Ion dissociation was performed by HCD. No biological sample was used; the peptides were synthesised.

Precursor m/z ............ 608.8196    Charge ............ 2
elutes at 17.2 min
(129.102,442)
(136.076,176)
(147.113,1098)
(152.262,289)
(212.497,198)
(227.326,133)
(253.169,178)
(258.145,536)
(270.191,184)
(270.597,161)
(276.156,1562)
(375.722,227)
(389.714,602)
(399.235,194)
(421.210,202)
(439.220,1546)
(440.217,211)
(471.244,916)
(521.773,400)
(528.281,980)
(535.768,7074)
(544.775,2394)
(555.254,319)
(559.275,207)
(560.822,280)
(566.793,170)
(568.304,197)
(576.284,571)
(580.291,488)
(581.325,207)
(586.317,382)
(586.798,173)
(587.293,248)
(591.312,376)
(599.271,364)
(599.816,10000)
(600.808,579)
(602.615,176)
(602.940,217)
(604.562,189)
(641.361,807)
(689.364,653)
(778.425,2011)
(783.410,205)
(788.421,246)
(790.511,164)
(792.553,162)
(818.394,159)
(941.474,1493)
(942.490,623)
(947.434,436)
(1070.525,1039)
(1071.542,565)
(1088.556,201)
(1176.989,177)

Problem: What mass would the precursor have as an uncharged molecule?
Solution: 1215.625 Da = 2 × (m/z − 1.00728).

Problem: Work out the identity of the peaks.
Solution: 129.102 y1-H2O, 136.076 imm(Y), 147.113 y1, 253.169 b2-NH3, 258.145 y2-H2O, 270.191 b2, 276.156 y2, 389.714 b6 2+, 399.235 b3, 421.210 y3-H2O, 439.220 y3, 471.244 b7 2+, 528.281 b4, 535.768 b8 2+, 576.284 y4, 599.816 prec-H2O 2+, 641.361 b5, 689.364 y5, 778.425 b6, 818.394 y6, 941.474 b7, 947.434 y7, 1070.525 b8

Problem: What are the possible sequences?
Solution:
  LREELHYEK - 99%

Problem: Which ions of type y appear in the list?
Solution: y1, y2, y3, y4, y5, y6 and y7.

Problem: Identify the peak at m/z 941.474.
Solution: The peak at m/z 941.474 is assigned to b7, which represents the first 7 residues (LREELHY), charge 1+.

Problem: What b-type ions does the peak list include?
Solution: b2, b3, b4, b5, b6, b7 and b8.